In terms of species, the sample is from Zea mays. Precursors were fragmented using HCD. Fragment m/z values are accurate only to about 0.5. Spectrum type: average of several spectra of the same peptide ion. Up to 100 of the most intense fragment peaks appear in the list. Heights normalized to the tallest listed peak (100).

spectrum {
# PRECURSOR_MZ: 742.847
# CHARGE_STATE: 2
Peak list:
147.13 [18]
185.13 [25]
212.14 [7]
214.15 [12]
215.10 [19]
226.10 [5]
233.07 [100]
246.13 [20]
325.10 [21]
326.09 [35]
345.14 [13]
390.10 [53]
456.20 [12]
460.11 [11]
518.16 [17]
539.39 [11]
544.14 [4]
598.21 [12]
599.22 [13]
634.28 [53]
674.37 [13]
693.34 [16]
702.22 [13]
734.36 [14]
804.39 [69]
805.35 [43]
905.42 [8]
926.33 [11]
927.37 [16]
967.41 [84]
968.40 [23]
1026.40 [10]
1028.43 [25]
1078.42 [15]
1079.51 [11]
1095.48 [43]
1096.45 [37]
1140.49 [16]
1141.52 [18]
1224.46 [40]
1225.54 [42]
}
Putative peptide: M[Oxidation]LEQYGIC[Carbamidomethyl]EVAR
P(correct): 99%
Could also be: none
PTMs: oxidation on M1 and carbamidomethylation on C8
Matched intensity: 64%
Fragment ions: 233.07 a2; 246.13 y2; 345.14 y3; 390.10 b3; 456.20 y4-H2O; 518.16 b4; 539.39 y9-H2O²⁺; 634.28 y5; 804.39 y7; 805.35 y7 isotope; 967.41 y8; 968.40 y8 isotope; 1078.42 y9-NH3; 1079.51 y9-NH3 isotope; 1095.48 y9; 1096.45 y9 isotope; 1140.49 b9; 1224.46 y10